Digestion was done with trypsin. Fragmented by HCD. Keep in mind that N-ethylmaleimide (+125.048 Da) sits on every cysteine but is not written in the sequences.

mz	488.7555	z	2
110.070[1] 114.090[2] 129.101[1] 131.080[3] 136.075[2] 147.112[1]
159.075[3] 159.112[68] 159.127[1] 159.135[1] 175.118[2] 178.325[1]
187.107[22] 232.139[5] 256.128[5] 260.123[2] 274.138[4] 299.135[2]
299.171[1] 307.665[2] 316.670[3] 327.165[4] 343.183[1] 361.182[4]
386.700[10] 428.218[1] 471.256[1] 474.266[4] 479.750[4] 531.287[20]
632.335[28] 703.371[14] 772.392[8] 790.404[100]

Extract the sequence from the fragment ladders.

A neutral mass of 975.496 Da follows from the precursor at m/z 488.7555 with charge 2+.

The y series goes from the C-terminus, and its starting value is water plus a proton (19.018):
y1 175.118: +156.100 = R
y2 232.139: +57.021 = G
y3 361.182: +129.043 = E
y4 474.266: +113.084 = L/I
y5 531.287: +57.021 = G
y6 632.335: +101.048 = T
y7 703.371: +71.036 = A
y8 790.404: +87.033 = S
Step from the last y ion to MH+: 186.10 = possibly S + V

Start at 1.007 (a proton) and follow the b series from the N-terminus:
b2 187.107: +186.100 = possibly S + V
b3 274.138: +87.031 = S

From these steps alone: [186.100]SATGLEGR. Leu and Ile weigh the same, so both are written L.

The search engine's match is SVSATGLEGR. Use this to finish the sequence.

The gap of 186.100 is SV, calculated 186.100.
Calculated mass 975.499 Da; observed 975.496 Da.

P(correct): 99%
Fragment assignments: internal SA-28 at 131.080, internal SA at 159.075, a2 at 159.112, y1 at 175.118, b2 at 187.107, y2 at 232.139, b3-18 at 256.128, internal SAT at 260.123, b3 at 274.138, y6-18^2 at 307.665, y6^2 at 316.670, b4-18 at 327.165, y7-18^2 at 343.183, y3 at 361.182, y8-18^2 at 386.700, y4 at 474.266, parent-18^2 at 479.750, y5 at 531.287, y6 at 632.335, y7 at 703.371, y8-18 at 772.392, y8 at 790.404